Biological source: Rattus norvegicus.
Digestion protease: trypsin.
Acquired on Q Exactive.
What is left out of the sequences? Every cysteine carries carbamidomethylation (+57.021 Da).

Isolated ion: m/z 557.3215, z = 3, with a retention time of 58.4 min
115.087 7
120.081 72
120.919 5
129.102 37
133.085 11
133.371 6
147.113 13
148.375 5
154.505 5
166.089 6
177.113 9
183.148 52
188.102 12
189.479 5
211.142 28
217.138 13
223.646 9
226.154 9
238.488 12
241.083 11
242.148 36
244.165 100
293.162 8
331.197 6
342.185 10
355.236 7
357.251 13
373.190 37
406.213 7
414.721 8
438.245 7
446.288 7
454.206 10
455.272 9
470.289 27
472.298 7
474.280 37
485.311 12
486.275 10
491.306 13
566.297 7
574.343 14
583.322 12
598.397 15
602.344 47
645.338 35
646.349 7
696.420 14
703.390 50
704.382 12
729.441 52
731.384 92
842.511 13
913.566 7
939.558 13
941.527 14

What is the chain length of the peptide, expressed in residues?
It contains 14 residues.

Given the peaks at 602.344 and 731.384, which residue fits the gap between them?
The gap is 129.040, which matches glutamate (E), residue mass 129.043.

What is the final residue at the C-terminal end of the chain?
K, that is, lysine.

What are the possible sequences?
GRLFQEPLMLQIPK
Confidence: 99%

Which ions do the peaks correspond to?
ion	m/z
y1	147.113
y2	244.165
y3	357.251
y4	485.311
y5	598.397
y6	729.441
y7	842.511
y8	939.558
y8++	470.289
b4	474.280
b5	602.344
b6	731.384
b7++	414.721
b8	941.527
y1-H2O	129.102
y2-H2O	226.154
b5-NH3++	293.162
b7-NH3++	406.213
a4	446.288
a5	574.343
a6	703.390
int(PL-CO)	183.148
int(PL)	211.142
int(LQ)	242.148
int(PLM)	342.185
int(LQI)	355.236
int(MLQ)	373.190
int(PLML)	455.272
int(LMLQ)	486.275
immonium F	120.081

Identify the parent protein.
Procathepsin L (Ctsl, P07154), residues 103 to 116.

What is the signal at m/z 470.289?
The identity of the m/z 470.289 peak is y8++: the last 8 residues (PLMLQIPK), charge 2+.

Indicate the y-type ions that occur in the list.
y1, y2, y3, y4, y5, y6, y7 and y8.